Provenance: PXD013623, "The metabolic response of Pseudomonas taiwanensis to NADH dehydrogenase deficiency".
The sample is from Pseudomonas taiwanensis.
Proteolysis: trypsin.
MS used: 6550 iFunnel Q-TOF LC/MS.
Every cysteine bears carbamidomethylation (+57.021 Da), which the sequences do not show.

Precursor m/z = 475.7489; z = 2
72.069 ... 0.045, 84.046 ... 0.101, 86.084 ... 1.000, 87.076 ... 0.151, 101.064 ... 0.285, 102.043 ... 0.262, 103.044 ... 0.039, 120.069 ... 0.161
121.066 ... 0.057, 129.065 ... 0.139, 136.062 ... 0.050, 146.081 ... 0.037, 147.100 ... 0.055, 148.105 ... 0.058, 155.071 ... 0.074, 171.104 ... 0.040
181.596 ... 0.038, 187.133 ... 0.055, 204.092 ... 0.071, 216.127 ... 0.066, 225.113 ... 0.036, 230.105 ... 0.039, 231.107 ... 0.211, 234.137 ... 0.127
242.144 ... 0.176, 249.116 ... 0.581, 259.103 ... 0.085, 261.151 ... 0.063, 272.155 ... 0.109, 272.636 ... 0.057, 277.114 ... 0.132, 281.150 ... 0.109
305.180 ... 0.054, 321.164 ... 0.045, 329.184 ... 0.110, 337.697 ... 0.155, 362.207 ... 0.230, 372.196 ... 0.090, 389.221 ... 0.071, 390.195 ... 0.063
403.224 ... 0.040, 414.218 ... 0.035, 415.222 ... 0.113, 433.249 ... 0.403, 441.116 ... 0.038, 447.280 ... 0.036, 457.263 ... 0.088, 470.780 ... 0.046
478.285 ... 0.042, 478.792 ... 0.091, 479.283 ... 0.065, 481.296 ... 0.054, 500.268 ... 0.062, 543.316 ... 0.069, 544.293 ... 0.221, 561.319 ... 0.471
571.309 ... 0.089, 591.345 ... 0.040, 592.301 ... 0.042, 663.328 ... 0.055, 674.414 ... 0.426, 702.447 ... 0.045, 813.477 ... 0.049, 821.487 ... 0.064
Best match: EFLQAGASK (very likely, 90%)
Formula: C42H67N11O14
Monoisotopic mass: 949.4869 Da
Error: -3.8 ppm
Intensity explained: 20%
Bonds covered: 5 of 8
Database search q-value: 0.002
From protein: DNA-directed RNA polymerase subunit beta (rpoB, A0A7L9GI79)
Residues: 37-45
Species: Pseudomonas taiwanensis
Peak labels: 259.103 = b(2)-H2O+ | 272.636 = y(6)-NH3++ | 277.114 = b(2)+ | 281.150 = y(6)++ | 305.180 = y(3)+ | 329.184 = y(7)-NH3++ | 337.697 = y(7)++ | 362.207 = y(4)+ | 372.196 = b(3)-H2O+ | 390.195 = b(3)+ | 415.222 = y(5)-H2O+ | 433.249 = y(5)+